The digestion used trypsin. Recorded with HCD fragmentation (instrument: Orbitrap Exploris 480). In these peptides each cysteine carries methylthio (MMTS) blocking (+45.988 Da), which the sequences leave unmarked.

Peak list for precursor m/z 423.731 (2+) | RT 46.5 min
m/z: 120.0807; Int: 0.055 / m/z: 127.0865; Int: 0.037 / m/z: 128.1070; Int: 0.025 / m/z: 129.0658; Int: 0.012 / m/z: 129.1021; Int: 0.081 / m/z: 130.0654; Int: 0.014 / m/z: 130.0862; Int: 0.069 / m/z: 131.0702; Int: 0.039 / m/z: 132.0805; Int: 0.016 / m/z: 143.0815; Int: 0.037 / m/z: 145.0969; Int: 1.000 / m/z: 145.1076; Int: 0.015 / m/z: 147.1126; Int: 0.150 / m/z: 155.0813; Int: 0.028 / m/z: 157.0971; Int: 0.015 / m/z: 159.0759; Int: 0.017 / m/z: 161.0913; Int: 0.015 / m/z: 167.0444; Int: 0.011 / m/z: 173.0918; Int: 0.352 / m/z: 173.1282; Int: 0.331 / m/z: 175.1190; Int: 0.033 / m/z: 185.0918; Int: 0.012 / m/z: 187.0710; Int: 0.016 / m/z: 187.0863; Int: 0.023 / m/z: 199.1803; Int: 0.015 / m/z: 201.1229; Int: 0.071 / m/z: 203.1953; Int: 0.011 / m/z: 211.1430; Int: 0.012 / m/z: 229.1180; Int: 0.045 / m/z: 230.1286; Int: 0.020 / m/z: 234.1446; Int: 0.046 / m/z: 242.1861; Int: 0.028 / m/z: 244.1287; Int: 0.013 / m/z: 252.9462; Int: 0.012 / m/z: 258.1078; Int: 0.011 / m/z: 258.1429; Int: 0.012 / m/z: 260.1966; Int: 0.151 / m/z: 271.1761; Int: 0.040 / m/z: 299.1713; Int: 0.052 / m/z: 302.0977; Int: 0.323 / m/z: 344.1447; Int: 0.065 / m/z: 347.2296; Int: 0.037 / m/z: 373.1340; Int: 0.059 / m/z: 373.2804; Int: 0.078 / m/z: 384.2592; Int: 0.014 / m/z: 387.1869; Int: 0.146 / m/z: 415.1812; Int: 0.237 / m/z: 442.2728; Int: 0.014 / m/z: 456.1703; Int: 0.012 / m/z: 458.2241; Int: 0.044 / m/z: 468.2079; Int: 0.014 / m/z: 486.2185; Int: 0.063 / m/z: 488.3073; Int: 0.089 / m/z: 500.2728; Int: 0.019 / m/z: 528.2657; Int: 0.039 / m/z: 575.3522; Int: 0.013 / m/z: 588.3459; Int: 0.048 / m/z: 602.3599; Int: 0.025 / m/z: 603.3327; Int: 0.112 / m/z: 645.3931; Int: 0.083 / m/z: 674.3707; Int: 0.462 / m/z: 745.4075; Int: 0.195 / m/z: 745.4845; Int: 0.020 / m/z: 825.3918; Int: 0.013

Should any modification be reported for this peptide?
No reportable modification.

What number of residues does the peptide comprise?
8 residues long.

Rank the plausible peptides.
#1 TAADDLIK | 99%

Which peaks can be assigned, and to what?
- 145.0969: a2
- 674.3707: y6
- 173.0918: b2
- 302.0977: internal ADD
- 415.1812: internal ADDL
- 745.4075: y7
- 260.1966: y2
- 147.1126: y1
- 603.3327: y5
- 488.3073: y4
- 129.1021: y1-H2O
- 373.2804: y3
- 201.1229: internal DL-CO
- 130.0862: y1-NH3
- 344.1447: internal DDL
- 373.1340: internal AADD
- 229.1180: internal DL
- 143.0815: internal AA
- 155.0813: b2-H2O
- 242.1861: y2-H2O
- 159.0759: internal AD-CO
- 187.0710: internal AD
- 244.1287: b3
- 456.1703: b5-H2O
- 258.1078: internal AAD

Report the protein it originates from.
Sugar phosphate transporter domain-containing protein (AXG93_698s1230, A0A176VER3), residues 192 to 199 (not unique: other genes encoding it, 1).

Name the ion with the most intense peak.
The peak at m/z 145.0969 is a2: the first 2 residues (TA), charge 1+, minus CO.

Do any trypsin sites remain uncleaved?
None present.